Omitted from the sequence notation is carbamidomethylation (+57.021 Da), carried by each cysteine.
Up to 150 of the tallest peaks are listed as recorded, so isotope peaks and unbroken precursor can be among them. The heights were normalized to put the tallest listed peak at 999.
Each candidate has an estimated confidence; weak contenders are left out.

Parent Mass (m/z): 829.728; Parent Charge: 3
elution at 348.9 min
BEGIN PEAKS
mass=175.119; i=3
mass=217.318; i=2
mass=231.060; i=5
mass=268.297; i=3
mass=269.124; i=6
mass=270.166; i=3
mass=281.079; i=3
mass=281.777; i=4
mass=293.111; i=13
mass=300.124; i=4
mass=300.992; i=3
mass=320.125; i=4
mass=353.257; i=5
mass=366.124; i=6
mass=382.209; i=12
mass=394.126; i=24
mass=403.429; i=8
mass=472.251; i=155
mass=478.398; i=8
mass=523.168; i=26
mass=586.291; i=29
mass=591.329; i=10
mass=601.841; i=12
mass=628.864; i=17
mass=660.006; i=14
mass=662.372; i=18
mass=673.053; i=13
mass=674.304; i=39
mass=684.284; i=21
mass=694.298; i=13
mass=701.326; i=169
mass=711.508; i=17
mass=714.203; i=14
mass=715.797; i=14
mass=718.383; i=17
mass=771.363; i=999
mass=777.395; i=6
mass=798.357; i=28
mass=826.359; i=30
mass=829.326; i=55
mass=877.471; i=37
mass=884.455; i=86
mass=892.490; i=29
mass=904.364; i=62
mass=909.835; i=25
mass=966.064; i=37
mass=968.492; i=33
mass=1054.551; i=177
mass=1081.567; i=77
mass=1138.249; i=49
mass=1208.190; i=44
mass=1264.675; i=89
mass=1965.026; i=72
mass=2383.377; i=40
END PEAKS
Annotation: y1 +R 175.12; y4 +PAE 472.25; y6 +SD 674.30; y7 +P 771.36; y8 +L 884.46; y10 +GL 1054.55; y12 +PL 1264.68; y19 1965.03; b2 +DD 231.06; b3 +Y 394.13; b4 +E 523.17; b8 904.36; a3 366.12; PGN internal 269.12; YE internal 293.11; GFD internal 320.13; PGNL internal 382.21
Putative IDs: {"DDYEPGNLGFDPLGLLPSDPAER": "fairly confident"}
Formula: C110H163N27O39
Matched intensity: 66%
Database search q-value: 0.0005
From protein: Chlorophyll a-b binding protein, chloroplastic (LOC112286823, A9TED6)
Observed mass: 2486.162 Da
Residues whose order the peaks leave open: P5-L8, G9-D11, P12-L13, G14-L15, S18-D19, P20-E22

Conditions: The origin of the sample is Physcomitrium patens. The protease used was trypsin. The instrument in this experiment was LTQ Orbitrap Velos.